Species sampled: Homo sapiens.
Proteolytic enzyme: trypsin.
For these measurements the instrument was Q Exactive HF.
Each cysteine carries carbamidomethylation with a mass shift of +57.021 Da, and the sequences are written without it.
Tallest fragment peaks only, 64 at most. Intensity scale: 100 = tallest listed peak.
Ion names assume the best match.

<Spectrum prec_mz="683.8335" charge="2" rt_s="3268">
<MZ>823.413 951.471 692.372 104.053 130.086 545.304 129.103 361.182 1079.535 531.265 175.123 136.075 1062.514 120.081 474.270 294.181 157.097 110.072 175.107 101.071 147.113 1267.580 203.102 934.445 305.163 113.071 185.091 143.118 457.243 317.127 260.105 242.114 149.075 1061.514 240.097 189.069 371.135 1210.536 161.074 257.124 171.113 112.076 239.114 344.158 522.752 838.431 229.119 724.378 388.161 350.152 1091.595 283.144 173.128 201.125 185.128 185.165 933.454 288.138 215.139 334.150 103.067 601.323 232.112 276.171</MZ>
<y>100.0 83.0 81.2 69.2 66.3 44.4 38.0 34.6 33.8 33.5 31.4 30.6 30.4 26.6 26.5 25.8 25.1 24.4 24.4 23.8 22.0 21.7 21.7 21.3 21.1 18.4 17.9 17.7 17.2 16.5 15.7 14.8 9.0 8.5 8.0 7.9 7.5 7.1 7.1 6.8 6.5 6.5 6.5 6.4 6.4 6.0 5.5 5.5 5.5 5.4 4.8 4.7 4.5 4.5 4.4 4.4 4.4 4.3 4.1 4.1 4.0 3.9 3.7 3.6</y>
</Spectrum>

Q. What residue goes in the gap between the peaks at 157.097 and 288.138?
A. Difference 131.041, in line with methionine (M) (residue mass 131.040).

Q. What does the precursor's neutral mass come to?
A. Applying (m/z − 1.00728) × 2 yields 1365.652 Da.

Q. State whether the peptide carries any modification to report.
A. No, none.

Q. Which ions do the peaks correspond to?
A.
- imm Q, 101.071
- imm M, 104.053
- imm F, 120.081
- a2, 129.103
- internal-LG-CO, 143.118
- b2, 157.097
- internal-GM-CO, 161.074
- internal-LG, 171.113
- internal-AL, 185.128
- internal-GM, 189.069
- internal-MQ-CO, 232.112
- internal-QQ, 257.124
- internal-MQ, 260.105
- b3, 288.138
- internal-GMQ, 317.127
- y3-NH3, 344.158
- internal-MFA, 350.152
- y3, 361.182
- y4-NH3, 457.243
- y4, 474.270
- y9-H2O++, 531.265
- y5, 545.304
- y6, 692.372
- y7, 823.413
- y8-H2O, 933.454
- y8-NH3, 934.445
- y8, 951.471
- y9-H2O, 1061.514
- y9, 1079.535

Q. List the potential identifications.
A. VGMQQMFALGER - 99%